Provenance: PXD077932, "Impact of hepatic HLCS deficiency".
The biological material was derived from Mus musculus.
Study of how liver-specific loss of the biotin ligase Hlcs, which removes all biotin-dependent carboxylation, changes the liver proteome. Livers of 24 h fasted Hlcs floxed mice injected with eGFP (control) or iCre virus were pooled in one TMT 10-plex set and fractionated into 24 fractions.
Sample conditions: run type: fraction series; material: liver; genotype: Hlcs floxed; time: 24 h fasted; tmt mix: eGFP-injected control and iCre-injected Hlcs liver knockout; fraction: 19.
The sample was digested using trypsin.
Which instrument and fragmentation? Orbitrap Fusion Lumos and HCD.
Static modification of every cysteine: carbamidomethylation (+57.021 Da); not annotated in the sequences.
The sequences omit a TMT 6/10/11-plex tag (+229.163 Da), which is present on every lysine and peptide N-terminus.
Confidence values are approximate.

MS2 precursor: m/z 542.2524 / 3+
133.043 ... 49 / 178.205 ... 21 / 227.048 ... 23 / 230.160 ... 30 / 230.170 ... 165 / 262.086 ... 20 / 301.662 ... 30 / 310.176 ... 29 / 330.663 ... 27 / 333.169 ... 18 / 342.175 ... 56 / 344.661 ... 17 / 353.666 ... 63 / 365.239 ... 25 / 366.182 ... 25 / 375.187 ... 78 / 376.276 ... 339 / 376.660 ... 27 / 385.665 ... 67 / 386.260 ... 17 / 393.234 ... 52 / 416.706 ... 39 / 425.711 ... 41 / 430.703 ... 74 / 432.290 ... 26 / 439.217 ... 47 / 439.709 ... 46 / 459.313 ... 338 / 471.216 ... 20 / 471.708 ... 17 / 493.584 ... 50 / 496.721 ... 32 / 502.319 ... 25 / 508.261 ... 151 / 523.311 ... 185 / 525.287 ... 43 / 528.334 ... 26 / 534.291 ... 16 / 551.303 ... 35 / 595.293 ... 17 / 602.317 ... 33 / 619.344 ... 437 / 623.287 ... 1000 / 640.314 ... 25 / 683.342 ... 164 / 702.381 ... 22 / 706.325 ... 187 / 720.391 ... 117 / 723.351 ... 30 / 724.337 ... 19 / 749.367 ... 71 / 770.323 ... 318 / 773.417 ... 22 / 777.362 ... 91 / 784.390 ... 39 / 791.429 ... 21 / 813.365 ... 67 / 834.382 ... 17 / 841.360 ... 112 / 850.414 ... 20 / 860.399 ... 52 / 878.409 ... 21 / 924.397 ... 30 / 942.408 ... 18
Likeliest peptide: YDDM(ox)ATCM(ox)K (0.99)
Formula: C61[13C]8H111N13[15N]2O23S3
Calculated monoisotopic mass: 1623.7348 Da
Backbone bonds with an ion: 8 of 8
Taxon: Mus musculus
Annotation:
- 623.287: b3
- 619.344: y3-64
- 376.276: y1
- 459.313: y2-64
- 770.323: b4
- 706.325: b4-64
- 523.311: y2
- 230.170: whole tag
- 683.342: y3
- 508.261: b2
- 720.391: y4-64
- 841.360: b5
- 777.362: b5-64
- 813.365: a5
- 342.175: y3^2
- 393.234: b1
- 133.043: imm C(cam)
- 784.390: y4
- 924.397: b6-18
- 310.176: y3-64^2
- 365.239: a1
- 878.409: b6-64
- 791.429: y5-64
- 262.086: TC internal
- 942.408: b6
- 595.293: a3